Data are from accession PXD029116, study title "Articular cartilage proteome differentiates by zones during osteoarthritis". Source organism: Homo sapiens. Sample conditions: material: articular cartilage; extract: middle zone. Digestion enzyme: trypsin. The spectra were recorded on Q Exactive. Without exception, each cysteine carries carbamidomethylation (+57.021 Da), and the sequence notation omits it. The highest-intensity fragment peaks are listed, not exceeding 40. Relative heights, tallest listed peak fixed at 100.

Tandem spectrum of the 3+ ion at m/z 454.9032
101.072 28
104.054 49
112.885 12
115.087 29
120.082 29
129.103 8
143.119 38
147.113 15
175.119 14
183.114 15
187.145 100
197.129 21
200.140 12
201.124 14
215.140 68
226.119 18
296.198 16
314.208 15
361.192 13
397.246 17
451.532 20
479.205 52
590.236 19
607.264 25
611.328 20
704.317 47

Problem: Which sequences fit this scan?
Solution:
- TLVTIMPQGSCR - confident

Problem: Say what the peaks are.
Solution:
101.072	Q immonium
104.054	M immonium
175.119	y1
183.114	int VT-H2O
187.145	a2
197.129	b2-H2O
201.124	int VT
215.140	b2
226.119	int PQ
296.198	b3-H2O
314.208	b3
397.246	b4-H2O
479.205	y4
590.236	y5-NH3
607.264	y5
704.317	y6

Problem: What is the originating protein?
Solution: Cartilage intermediate layer protein 2 (CILP2, Q8IUL8), residues 1008 to 1019.

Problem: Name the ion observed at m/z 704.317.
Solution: The identity of the m/z 704.317 peak is y6: the last 6 residues (PQGSCR), charge 1+.

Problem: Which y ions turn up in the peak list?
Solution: y1, y4, y5 and y6.

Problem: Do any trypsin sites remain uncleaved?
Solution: No, none.